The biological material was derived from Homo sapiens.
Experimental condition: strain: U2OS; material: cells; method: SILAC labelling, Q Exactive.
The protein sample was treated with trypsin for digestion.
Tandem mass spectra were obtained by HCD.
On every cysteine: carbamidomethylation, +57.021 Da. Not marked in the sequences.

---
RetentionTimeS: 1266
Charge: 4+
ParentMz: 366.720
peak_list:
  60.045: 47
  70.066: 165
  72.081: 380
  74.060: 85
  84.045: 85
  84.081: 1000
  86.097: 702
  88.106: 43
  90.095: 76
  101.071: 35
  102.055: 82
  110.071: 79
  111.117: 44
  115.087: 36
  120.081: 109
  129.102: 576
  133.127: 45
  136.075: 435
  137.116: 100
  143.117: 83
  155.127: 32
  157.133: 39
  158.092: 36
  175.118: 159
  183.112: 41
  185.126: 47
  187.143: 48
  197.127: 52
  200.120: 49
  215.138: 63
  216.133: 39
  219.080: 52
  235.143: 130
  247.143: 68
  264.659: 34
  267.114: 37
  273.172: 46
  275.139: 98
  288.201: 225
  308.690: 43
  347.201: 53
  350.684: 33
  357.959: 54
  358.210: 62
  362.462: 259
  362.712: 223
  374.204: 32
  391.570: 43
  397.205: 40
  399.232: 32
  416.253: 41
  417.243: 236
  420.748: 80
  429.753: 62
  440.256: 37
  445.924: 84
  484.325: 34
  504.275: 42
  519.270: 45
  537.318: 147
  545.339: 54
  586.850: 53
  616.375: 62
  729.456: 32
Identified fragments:
y1+ +R: 175.118
y2+ +I: 288.201
y3+ +E: 417.243
y4+ +K: 545.339
y4++: 273.172
y5+ +A: 616.375
y5++: 308.690
y6+ +L: 729.456
y7++ +E: 429.753
y9++ +SK: 537.318
y10++ +V: 586.850
y10+++: 391.570
y11+++ +Y: 445.924
y1-NH3+: 158.092
y3-H2O+: 399.232
y3-H2O++: 200.120
y4-NH3++: 264.659
y7-H2O++: 420.748
b2-NH3+: 275.139
b3-NH3+: 374.204
p-NH3++++: 362.462
int. LA-CO: 157.133
int. LA: 185.126
int. SK: 216.133
S immonium: 60.045
V immonium: 72.081
E-H2O immonium: 84.045
K-NH3 immonium: 84.081
L/I immonium: 86.097
E immonium: 102.055
Y immonium: 136.075
p-NH3++++ isotope: 362.712
Best match: KYVSKELAKEIR (confidence 0.99)
Modifications: none; Intensity explained: 67%; Bonds covered: 10 of 11; Measured neutral mass: 1462.851 Da